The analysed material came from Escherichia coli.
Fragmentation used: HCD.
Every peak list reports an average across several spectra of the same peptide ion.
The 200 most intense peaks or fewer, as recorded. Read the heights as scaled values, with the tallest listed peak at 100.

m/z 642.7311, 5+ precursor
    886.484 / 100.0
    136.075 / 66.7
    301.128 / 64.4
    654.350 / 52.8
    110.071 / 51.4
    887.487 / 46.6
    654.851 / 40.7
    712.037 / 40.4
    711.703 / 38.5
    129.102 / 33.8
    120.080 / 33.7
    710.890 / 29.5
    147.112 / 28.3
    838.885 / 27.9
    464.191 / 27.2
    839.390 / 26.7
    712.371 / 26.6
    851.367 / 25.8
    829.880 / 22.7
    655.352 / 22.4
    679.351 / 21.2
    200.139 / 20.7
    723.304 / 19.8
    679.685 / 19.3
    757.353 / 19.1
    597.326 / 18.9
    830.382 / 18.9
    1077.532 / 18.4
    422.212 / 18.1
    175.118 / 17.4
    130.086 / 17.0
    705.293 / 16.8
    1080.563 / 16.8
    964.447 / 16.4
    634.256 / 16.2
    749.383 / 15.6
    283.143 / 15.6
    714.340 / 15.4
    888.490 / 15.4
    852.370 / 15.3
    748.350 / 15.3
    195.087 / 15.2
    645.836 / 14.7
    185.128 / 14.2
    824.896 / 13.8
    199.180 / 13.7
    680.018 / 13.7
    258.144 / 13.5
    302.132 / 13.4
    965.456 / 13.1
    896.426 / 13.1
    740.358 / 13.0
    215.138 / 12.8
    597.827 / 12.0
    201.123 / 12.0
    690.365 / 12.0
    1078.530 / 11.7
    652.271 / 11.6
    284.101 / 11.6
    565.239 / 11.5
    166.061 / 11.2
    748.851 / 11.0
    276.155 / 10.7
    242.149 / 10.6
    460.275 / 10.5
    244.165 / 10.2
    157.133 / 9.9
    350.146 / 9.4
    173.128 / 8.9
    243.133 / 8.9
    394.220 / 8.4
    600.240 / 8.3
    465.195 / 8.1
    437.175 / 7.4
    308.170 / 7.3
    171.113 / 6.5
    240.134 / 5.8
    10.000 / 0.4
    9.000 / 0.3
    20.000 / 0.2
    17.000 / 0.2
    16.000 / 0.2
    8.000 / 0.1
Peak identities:
110.071: imm(H)
129.102: y1-H2O
130.086: y1-NH3
136.075: imm(Y)
147.112: y1
157.133: int AL-CO
171.113: int LG
173.128: int VT-CO
185.128: int AL
195.087: int GH
201.123: int VT
215.138: int LE-CO
242.149: int QI
243.133: int LE
258.144: y2-H2O
276.155: y2
301.128: b2
302.132: int TEA
308.170: int LGH
350.146: int PHD
422.212: int NLGH
437.175: int PHDS
460.275: y4
464.191: b3
465.195: b3 M+1
565.239: b4
597.326: y11(2+)
597.827: y11(2+) M+1
600.240: int PHDSY
634.256: b5-H2O
645.836: y12-NH3(2+)
652.271: b5
654.350: y12(2+)
654.851: y12(2+) M+1
655.352: y12(2+) M+2
679.351: y18(3+)
679.685: y18(3+) M+1
680.018: y18(3+) M+2
690.365: y6
705.293: b6-H2O
710.890: y13(2+)
711.703: y19(3+)
712.037: y19(3+) M+1
712.371: y19(3+) M+2
723.304: b6
748.350: b13-H2O(2+)
748.851: b13-H2O(2+) M+1
757.353: b13(2+)
829.880: b14-H2O(2+)
830.382: b14-H2O(2+) M+1
838.885: b14(2+)
839.390: b14(2+) M+1
851.367: b7
852.370: b7 M+1
886.484: y8
887.487: y8 M+1
888.490: y8 M+2
964.447: b8
965.456: b8 M+1
1077.532: b9
1078.530: b9 M+1
1080.563: y10
Peptide: YHYTSAQILPHDSYLINLGHPVTEALEK (almost certain)
PTMs: none | Chemical formula: C147H221N37O44 | Matched intensity: 86% | Cleavages seen: 20 of 27 | Order not shown by the fragments: Y1-H2, H11-S13, G19-H20, P21-V22, T23-E24, A25-L26